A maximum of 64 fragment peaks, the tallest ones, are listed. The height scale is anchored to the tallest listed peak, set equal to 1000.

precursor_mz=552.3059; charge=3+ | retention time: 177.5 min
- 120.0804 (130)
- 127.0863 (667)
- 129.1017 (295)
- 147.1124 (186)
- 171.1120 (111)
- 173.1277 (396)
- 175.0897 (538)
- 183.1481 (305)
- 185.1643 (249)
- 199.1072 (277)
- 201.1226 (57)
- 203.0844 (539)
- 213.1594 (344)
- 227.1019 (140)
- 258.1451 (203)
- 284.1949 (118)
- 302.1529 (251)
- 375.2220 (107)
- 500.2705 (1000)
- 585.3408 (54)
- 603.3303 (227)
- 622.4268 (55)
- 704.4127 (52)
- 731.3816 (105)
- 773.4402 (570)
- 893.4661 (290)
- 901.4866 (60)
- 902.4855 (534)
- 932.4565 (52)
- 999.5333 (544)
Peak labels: 147.1124 is y1, 375.2220 is y3, 603.3303 is y5, 773.4402 is y7, 902.4855 is y8, 999.5333 is y9, 500.2705 is y9++, 203.0844 is b2, 302.1529 is b3, 585.3408 is b6, 129.1017 is y1-H2O, 258.1451 is y2-H2O, 175.0897 is a2, 171.1120 is internal VA, 185.1643 is internal VL-CO, 199.1072 is internal PE-CO, 213.1594 is internal VL, 227.1019 is internal PE, 284.1949 is internal LVA
Candidates:
1. AMVLVAAPEGIEVVEK (0.99)
PTMs: none; Chemical formula: C74H127N17O23S; Calculated mass: 1653.9011 Da; Precursor mass error: -3.2 ppm; Matched intensity: 74%; Cleavages seen: 9 of 15; Species: Pseudomonas putida; Measured neutral mass: 1653.896 Da

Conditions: The sample material stems from Pseudomonas putida KT2440. Sample details: strain: PaW85 (KT2440 isogenic); material: whole cells; genotype: rluA deletion; medium: M9 glucose + casamino acids; time: mid-log phase. Proteolytic enzyme: trypsin. Data were collected on LTQ Orbitrap XL.